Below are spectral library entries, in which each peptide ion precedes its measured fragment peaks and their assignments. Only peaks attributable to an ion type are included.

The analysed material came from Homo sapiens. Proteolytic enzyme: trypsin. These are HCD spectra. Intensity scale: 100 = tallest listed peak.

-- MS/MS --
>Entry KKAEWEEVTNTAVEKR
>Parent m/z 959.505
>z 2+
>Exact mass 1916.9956
m/z, Height, annotation
159.091, 13, W immonium
175.119, 47, y1
257.197, 34, b2
303.213, 44, y2
310.223, 8, b3-H2O
316.128, 8, int. EW
328.234, 19, b3
329.182, 8, int. KAE
387.166, 5, int. AEW
429.282, 5, a4
432.256, 15, y3
439.266, 9, b4-H2O
445.170, 6, int. EWE
457.276, 28, b4
515.258, 5, int. KAEW
531.323, 9, y4
602.361, 14, y5
615.360, 8, a5
643.355, 25, b5
703.407, 14, y6
731.369, 7, y12^2
754.386, 6, b6-H2O
772.397, 20, b6
795.890, 7, y13^2
817.450, 23, y7
831.407, 24, y14^2
883.432, 5, b7-H2O
895.456, 47, y15^2
901.437, 18, b7
918.498, 73, y8
950.497, 28, precursor-H2O^2
950.996, 39, precursor-NH3^2
972.507, 5, a8
1000.508, 23, b8
1017.567, 44, y9
1101.555, 8, b9
1129.582, 6, y10-NH3
1146.609, 75, y10
1215.592, 7, b10
1257.636, 6, y11-H2O
1275.651, 81, y11
1387.684, 6, b12
1444.707, 7, y12-NH3
1461.730, 100, y12
1486.760, 8, b13
1573.755, 6, y13-NH3
1590.771, 48, y13
1615.793, 14, b14
1644.787, 5, y14-NH3
1661.810, 88, y14
1743.889, 9, b15
Reliability: 0.99